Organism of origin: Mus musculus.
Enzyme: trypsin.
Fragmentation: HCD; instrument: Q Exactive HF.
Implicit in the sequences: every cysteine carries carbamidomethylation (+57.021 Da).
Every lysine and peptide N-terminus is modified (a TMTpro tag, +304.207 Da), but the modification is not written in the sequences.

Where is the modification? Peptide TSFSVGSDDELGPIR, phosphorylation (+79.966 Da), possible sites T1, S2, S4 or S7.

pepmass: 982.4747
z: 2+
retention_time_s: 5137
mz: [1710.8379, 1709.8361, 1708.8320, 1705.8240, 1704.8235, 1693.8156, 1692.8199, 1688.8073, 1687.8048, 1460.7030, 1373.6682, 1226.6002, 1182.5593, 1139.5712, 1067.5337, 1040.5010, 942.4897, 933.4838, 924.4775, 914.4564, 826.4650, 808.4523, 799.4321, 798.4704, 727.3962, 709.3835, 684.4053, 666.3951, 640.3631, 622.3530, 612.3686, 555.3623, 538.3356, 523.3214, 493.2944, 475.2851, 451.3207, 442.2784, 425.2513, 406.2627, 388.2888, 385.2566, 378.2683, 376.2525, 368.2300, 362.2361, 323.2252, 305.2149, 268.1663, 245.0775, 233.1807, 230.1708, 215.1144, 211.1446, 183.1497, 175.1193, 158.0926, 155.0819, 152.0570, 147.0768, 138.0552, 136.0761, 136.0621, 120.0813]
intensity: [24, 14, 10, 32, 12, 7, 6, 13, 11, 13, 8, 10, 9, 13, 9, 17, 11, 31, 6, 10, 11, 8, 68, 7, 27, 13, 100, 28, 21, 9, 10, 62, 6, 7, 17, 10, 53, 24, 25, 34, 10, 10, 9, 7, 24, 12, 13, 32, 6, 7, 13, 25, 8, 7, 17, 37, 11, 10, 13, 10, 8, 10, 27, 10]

The site of modification is S7; the peptide is TSFSVGS[Phospho]DDELGPIR. The modification must be on S7, not on S4, to fit b4 at 727.3962 and b5 at 826.4650. Ion(s) b2 at 493.2944, b3 at 640.3631 and b4 at 727.3962: match for S7, no match for S2. The ion evidence from b1 at 406.2627, b3 at 640.3631 and b4 at 727.3962 matches a modified S7 and not a modification on T1.

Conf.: high, 99%
Fragment annotation:
y1 175.12
y3 385.26
y4 442.28
y5 555.36
y6 684.41
y7 799.43
y8 914.46
b1 406.26
b2 493.29
b3 640.36
b4 727.40
b5 826.47
y1-NH3 158.09
y3-NH3 368.23
y4-NH3 425.25
y5-NH3 538.34
y6-H2O 666.40
y10-H3PO4 1040.50
y11-H3PO4 1139.57
y12-H3PO4 1226.60
y13-H3PO4 1373.67
y14-H3PO4 1460.70
b2-H2O 475.29
b3-H2O 622.35
b4-H2O 709.38
b5-H2O 808.45
b8-H3PO4 1067.53
b9-H3PO4 1182.56
a1 378.27
a3 612.37
a5 798.47
precursor-H3PO4++ 933.48
int(GP) 155.08
int(PI-CO) 183.15
int(PI) 211.14
int(DE) 245.08
int(LGP) 268.17
F immonium 120.08
tag ion 305.21